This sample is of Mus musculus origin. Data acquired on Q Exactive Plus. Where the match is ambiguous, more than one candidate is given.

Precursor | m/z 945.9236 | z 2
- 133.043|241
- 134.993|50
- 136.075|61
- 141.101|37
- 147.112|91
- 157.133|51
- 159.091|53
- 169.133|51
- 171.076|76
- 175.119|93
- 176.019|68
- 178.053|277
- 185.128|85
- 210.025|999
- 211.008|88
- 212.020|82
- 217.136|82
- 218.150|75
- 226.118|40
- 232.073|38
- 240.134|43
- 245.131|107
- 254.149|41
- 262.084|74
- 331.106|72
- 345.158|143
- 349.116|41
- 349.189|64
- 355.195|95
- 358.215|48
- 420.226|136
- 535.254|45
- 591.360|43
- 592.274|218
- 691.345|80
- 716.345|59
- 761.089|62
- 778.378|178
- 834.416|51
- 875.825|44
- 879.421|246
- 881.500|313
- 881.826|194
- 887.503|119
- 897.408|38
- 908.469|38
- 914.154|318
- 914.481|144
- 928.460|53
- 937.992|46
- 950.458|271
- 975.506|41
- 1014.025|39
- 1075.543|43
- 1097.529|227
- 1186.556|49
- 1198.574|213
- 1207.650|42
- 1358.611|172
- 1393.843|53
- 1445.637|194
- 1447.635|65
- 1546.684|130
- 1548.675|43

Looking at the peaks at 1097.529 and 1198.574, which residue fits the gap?
Gap: 101.045 | Match: threonine (T) | Residue mass: 101.048

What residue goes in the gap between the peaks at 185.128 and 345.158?
The spacing comes out at 160.030. That corresponds to cysteine (C) with carbamidomethylation, residue mass 160.031.

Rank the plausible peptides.
  LAC[+57.0215]TSC[+57.0215]TFATSVGDAMAK (confidence 0.99)

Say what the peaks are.
| m/z | ion |
|---|---|
| 133.043 | Imm-C(cam) |
| 147.112 | y1 |
| 157.133 | a2 |
| 185.128 | b2 |
| 218.150 | y2 |
| 331.106 | C[+57.0215]TS-H2O internal |
| 345.158 | b3 |
| 349.116 | C[+57.0215]TS internal |
| 349.189 | y3 |
| 420.226 | y4 |
| 535.254 | y5 |
| 592.274 | y6 |
| 691.345 | y7 |
| 778.378 | y8 |
| 879.421 | y9 |
| 950.458 | y10 |
| 1097.529 | y11 |
| 1198.574 | y12 |
| 1358.611 | y13 |
| 1445.637 | y14 |
| 1546.684 | y15 |

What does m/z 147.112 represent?
It is y1 at m/z 147.112: the last residue (K), charge 1+.

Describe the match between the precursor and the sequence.
The error is +0.3 ppm, given a calculated m/z of 945.9234.